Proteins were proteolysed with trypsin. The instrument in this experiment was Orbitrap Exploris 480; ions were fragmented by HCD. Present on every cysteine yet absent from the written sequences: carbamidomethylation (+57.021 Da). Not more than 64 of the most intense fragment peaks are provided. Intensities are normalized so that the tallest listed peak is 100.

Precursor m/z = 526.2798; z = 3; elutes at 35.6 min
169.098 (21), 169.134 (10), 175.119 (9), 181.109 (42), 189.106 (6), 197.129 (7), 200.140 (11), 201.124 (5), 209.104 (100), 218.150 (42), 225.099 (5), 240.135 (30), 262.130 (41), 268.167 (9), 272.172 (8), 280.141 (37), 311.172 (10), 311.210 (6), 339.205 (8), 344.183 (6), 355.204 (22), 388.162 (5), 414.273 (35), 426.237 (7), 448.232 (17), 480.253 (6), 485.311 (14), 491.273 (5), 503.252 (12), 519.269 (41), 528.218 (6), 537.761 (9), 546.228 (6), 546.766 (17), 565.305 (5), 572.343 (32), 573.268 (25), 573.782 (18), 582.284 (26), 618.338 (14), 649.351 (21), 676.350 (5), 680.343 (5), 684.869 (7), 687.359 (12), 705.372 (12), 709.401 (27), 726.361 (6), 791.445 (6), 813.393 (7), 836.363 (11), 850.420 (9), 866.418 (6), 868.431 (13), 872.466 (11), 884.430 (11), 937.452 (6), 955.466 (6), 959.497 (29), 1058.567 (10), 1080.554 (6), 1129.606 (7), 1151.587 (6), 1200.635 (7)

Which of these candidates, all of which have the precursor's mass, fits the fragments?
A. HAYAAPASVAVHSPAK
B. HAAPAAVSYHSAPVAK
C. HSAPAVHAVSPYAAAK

B

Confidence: 0.99
Peak labels: AP internal (169.098) | PV-CO internal (169.134) | a2 (181.109) | PV internal (197.129) | y2-H2O (200.140) | y2-NH3 (201.124) | b2 (209.104) | y2 (218.150) | HS internal (225.099) | AAP internal (240.135) | b3-H2O (262.130) | APV internal (268.167) | b3 (280.141) | AAPA internal (311.172) | PAAV internal (339.205) | b8-H2O++ (344.183) | y7++ (355.204) | SYH internal (388.162) | y4 (414.273) | PAAVS internal (426.237) | b5 (448.232) | y9++ (480.253) | y5 (485.311) | a6 (491.273) | b10++ (503.252) | b6 (519.269) | b11-H2O++ (537.761) | b11++ (546.766) | y11++ (565.305) | y6 (572.343) | b12++ (582.284) | b7 (618.338) | y13++ (649.351) | y14-NH3++ (676.350) | b14++ (680.343) | y14++ (684.869) | b8-H2O (687.359) | b8 (705.372) | y7 (709.401) | b9-H2O (850.420) | b9 (868.431) | y8 (872.466) | y9 (959.497) | y10 (1058.567) | y11 (1129.606) | y12 (1200.635)